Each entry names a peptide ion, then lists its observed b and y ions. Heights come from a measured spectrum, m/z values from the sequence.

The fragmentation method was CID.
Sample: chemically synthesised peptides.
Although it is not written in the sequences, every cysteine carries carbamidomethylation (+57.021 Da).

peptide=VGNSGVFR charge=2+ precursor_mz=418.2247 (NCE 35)
  (157.097 353) = b2
  (175.119 323) = y1
  (271.140 235) = b3
  (322.187 471) = y2
  (340.180 618) = y6++
  (358.172 441) = b4
  (478.277 1000) = y4
  (514.262 88) = b6
  (565.309 618) = y5
  (661.330 118) = b7
  (679.352 706) = y6
  (736.374 618) = y7

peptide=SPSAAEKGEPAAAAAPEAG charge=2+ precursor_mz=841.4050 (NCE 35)
  (373.172 450) = y4
  (444.209 130) = y5
  (515.246 30) = y6
  (543.241 20) = b6
  (584.286 20) = b13++
  (586.283 60) = y7
  (619.804 70) = b14++
  (655.323 180) = b15++
  (657.320 40) = y8
  (671.336 30) = b7
  (703.849 20) = b16++
  (728.357 20) = y9
  (768.370 150) = b17++
  (803.889 390) = b18++
  (825.410 210) = y10
  (857.400 320) = b9
  (954.453 20) = y11
  (1011.474 30) = y12
  (1025.490 70) = b11
  (1096.527 170) = b12
  (1139.569 20) = y13
  (1167.564 150) = b13
  (1238.601 280) = b14
  (1268.612 10) = y14
  (1309.638 1000) = b15

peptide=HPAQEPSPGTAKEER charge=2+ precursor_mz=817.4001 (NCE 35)
  (235.119 111) = b2
  (304.162 56) = y2
  (563.257 111) = b5
  (700.344 722) = y13++
  (748.871 1000) = y14++
  (887.458 56) = y8
  (1071.543 500) = y10
  (1200.585 56) = y11
  (1328.644 278) = y12
  (1399.681 556) = y13

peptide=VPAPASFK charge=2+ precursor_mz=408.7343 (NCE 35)
  (197.128 50) = b2
  (268.166 30) = b3
  (310.674 30) = y6++
  (359.200 1000) = y7++
  (549.303 100) = y5
  (620.340 150) = y6
  (717.393 90) = y7

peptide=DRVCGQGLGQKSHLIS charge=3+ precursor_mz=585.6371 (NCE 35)
  (186.106 20) = b3++
  (219.134 40) = y2
  (235.142 30) = y4++
  (272.135 20) = b2
  (294.632 20) = b5++
  (332.218 20) = y3
  (342.706 30) = y6++
  (358.661 40) = b6++
  (371.204 40) = b3
  (387.172 60) = b7++
  (406.735 20) = y7++
  (435.246 80) = y8++
  (443.714 100) = b8++
  (469.277 150) = y4
  (472.224 100) = b9++
  (491.788 90) = y9++
  (520.298 140) = y10++
  (531.234 190) = b4
  (536.254 120) = b10++
  (556.309 150) = y5
  (600.301 20) = b11++
  (612.838 20) = y12++
  (643.817 70) = b12++
  (684.404 60) = y6
  (692.854 50) = y13++
  (712.347 940) = b13++
  (716.314 110) = b6
  (742.388 50) = y14++
  (768.889 1000) = b14++
  (773.336 180) = b7
  (812.462 60) = y7
  (820.438 30) = y15++
  (825.431 100) = b15++
  (869.484 90) = y8
  (886.420 100) = b8
  (943.441 40) = b9
  (1071.500 30) = b10

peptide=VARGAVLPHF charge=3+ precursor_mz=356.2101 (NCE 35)
  (166.086 170) = y1
  (171.113 20) = b2
  (200.603 50) = y3++
  (228.140 100) = b5++
  (257.145 190) = y4++
  (277.674 1000) = b6++
  (303.145 130) = y2
  (306.679 100) = y5++
  (327.214 70) = b3
  (334.216 350) = b7++
  (342.197 60) = y6++
  (382.742 60) = b8++
  (384.235 50) = b4
  (400.198 800) = y3
  (448.759 120) = y8++
  (451.272 170) = b9++
  (455.272 220) = b5
  (484.277 600) = y9++
  (513.282 230) = y4
  (554.341 310) = b6
  (612.350 40) = y5
  (667.425 30) = b7

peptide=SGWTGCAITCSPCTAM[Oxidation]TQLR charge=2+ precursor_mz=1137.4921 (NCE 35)
  (416.262 20) = y3
  (432.188 20) = b4
  (517.309 60) = y4
  (590.776 10) = y10++
  (649.240 10) = b6
  (664.345 70) = y5
  (720.277 40) = b7
  (721.315 20) = y12++
  (735.382 70) = y6
  (833.361 180) = b8
  (836.429 90) = y7
  (893.391 20) = y15++
  (921.902 60) = y16++
  (934.409 70) = b9
  (972.426 100) = y17++
  (996.460 30) = y8
  (1065.465 70) = y18++
  (1093.513 770) = y9
  (1094.439 300) = b10
  (1180.545 450) = y10
  (1181.471 280) = b11
  (1340.576 380) = y11
  (1438.555 30) = b13
  (1441.623 1000) = y12
  (1539.603 40) = b14
  (1554.707 210) = y13
  (1610.640 60) = b15
  (1625.744 100) = y14
  (1757.675 40) = b16
  (1785.775 10) = y15
  (1842.797 30) = y16
  (1858.723 20) = b17
  (1986.781 30) = b18

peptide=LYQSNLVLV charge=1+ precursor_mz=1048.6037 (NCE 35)
  (405.213 30) = b3
  (443.323 20) = y4
  (492.245 110) = b4
  (606.288 80) = b5
  (644.398 20) = y6
  (719.372 360) = b6
  (772.456 50) = y7
  (818.441 1000) = b7
  (931.525 870) = b8

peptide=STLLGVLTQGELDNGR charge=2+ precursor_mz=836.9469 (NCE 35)
  (302.171 40) = b3
  (346.183 160) = y3
  (415.255 60) = b4
  (444.712 30) = y8++
  (461.210 270) = y4
  (472.277 30) = b5
  (571.345 230) = b6
  (574.294 360) = y5
  (629.823 30) = y12++
  (684.429 210) = b7
  (686.365 120) = y13++
  (703.337 200) = y6
  (742.907 110) = y14++
  (760.358 1000) = y7
  (785.477 170) = b8
  (888.417 350) = y8
  (913.535 290) = b9
  (970.557 100) = b10
  (989.465 890) = y9
  (1099.599 220) = b11
  (1102.549 750) = y10
  (1201.617 100) = y11
  (1212.683 170) = b12
  (1258.639 320) = y12
  (1327.710 120) = b13
  (1371.723 30) = y13
  (1441.753 70) = b14
  (1498.775 20) = b15

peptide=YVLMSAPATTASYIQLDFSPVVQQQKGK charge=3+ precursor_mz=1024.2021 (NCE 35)
  (376.223 20) = b3
  (665.333 40) = b6
  (983.026 20) = y17++
  (1069.068 20) = y19++
  (1119.592 20) = y20++
  (1155.110 10) = y21++
  (1203.637 1000) = y22++
  (1239.155 170) = y23++
  (1245.695 20) = y11
  (1282.671 320) = y24++
  (1348.192 150) = y25++
  (1404.734 120) = y26++

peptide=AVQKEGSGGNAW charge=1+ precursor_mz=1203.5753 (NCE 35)
  (427.266 80) = b4
  (447.199 10) = y4
  (556.309 360) = b5
  (591.252 30) = y6
  (613.330 180) = b6
  (648.274 90) = y7
  (700.362 160) = b7
  (757.384 50) = b8
  (777.316 210) = y8
  (814.405 120) = b9
  (905.411 560) = y9
  (928.448 500) = b10
  (999.485 1000) = b11
  (1033.470 160) = y10
  (1132.538 30) = y11

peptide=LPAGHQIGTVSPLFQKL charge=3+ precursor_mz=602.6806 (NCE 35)
  (211.144 40) = b2
  (260.197 200) = y2
  (268.166 20) = y4++
  (282.181 20) = b3
  (302.664 50) = b6++
  (339.203 20) = b4
  (359.206 160) = b7++
  (373.234 630) = y6++
  (387.716 20) = b8++
  (388.255 100) = y3
  (416.750 390) = y7++
  (438.240 90) = b9++
  (466.284 210) = y8++
  (476.262 40) = b5
  (487.775 250) = b10++
  (516.808 50) = y9++
  (531.291 570) = b11++
  (535.324 250) = y4
  (545.319 190) = y10++
  (579.817 100) = b12++
  (636.359 190) = b13++
  (648.408 90) = y5
  (665.890 10) = y12++
  (709.893 130) = b14++
  (717.404 140) = b7
  (734.420 50) = y13++
  (745.461 840) = y6
  (762.930 80) = y14++
  (774.426 1000) = b8
  (798.449 260) = y15++
  (832.493 650) = y7
  (837.970 720) = b16++
  (846.975 180) = y16++
  (875.473 110) = b9
  (931.561 100) = y8
  (974.542 180) = b10
  (1032.609 20) = y9
  (1061.574 140) = b11
  (1089.630 80) = y10

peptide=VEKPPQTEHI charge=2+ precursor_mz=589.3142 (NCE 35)
  (229.118 40) = b2
  (269.161 20) = y2
  (357.213 60) = b3
  (362.685 10) = y6++
  (398.203 10) = y3
  (411.211 30) = y7++
  (475.259 520) = y8++
  (499.251 40) = y4
  (523.767 230) = b9++
  (539.780 50) = y9++
  (679.377 30) = b6
  (724.362 70) = y6
  (821.415 1000) = y7
  (909.468 50) = b8
  (949.510 50) = y8